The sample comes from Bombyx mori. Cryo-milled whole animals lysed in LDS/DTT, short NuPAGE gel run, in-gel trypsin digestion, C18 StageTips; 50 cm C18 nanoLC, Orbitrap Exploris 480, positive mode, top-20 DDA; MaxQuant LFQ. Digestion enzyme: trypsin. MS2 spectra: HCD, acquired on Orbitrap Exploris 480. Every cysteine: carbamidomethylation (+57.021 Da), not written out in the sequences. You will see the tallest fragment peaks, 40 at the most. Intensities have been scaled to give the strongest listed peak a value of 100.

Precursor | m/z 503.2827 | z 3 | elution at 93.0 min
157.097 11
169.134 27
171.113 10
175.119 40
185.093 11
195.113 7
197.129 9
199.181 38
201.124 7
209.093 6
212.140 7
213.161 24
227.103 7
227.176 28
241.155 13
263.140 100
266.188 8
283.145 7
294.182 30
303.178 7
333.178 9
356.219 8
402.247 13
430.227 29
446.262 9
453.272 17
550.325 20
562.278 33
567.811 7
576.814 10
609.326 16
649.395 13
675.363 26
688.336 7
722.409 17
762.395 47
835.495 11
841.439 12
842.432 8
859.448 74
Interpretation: ILEPPVPSLCVQR
Certainty: 99%
Monoisotopic mass: 1506.8228 Da | Backbone bonds with an ion: 11 of 12 | Protein: C-type lectin (767624, Q06FJ6) | Position in protein: 24-36 | Taxon: Bombyx mori | Measured neutral mass: 1506.826 Da | Order not shown by the fragments: none
Fragment annotation: int PS-CO at 157.10, int PV-CO at 169.13, y1 at 175.12, int PS at 185.09, int PP at 195.11, int PV at 197.13, a2 at 199.18, int SL at 201.12, int EP-H2O at 209.09, int EP at 227.10, b2 at 227.18, int PPV at 294.18, y2 at 303.18, b3 at 356.22, y3 at 402.25, y7^2 at 430.23, b4 at 453.27, b5 at 550.33, y4 at 562.28, y10-H2O^2 at 567.81, y10^2 at 576.81, b6 at 649.40, y5 at 675.36, y6 at 762.40, y7-H2O at 841.44, y7 at 859.45